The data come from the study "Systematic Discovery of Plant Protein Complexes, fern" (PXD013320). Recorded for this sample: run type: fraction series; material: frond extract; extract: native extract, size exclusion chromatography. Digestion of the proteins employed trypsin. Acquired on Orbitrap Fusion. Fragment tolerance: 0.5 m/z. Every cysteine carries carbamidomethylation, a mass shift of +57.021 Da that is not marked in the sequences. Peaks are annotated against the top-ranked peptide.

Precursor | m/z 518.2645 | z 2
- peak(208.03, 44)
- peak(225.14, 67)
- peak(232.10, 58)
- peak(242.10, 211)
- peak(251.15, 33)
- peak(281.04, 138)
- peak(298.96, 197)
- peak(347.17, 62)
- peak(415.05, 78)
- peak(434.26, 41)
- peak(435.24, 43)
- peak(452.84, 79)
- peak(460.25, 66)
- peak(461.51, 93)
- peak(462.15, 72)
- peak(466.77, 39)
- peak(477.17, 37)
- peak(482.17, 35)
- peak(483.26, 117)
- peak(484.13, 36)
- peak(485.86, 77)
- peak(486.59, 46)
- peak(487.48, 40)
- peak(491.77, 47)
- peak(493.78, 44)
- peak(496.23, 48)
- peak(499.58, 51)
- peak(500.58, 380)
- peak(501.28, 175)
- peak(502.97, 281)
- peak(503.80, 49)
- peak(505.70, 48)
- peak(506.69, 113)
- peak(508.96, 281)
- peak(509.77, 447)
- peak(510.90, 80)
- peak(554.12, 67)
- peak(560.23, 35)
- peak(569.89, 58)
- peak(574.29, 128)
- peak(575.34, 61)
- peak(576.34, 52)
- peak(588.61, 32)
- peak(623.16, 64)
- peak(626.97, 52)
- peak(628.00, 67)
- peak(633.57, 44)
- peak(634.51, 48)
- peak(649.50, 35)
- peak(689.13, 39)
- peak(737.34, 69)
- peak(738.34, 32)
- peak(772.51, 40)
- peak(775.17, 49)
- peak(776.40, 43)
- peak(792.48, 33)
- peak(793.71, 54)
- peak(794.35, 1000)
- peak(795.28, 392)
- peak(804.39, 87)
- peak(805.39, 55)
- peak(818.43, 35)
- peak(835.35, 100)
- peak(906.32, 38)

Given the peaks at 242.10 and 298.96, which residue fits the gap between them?
Gap: 56.86 | Match: glycine (G) | Residue mass: 57.02

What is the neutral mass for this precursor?
Computed: 1034.514 Da. Method: (m/z − 1.00728) × 2.

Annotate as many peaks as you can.
232.10 -> y2, 347.17 -> y3, 460.25 -> y4, 574.29 -> y5, 737.34 -> y6, 794.35 -> y7, 242.10 -> b2, 298.96 -> b3, 804.39 -> b7, 225.14 -> b2-NH3, 281.04 -> b3-H2O, 434.26 -> a4, 575.34 -> y5 M+1, 738.34 -> y6 M+1, 795.28 -> y7 M+1, 805.39 -> b7 M+1

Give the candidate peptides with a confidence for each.
LQGYNLDGR
Confidence: confident, 99%

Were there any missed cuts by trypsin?
None.

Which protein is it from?
RRM domain-containing protein (KP509_35G013000, A0A8T2QEP9), residues 108 to 116 (shared; other genes: 1).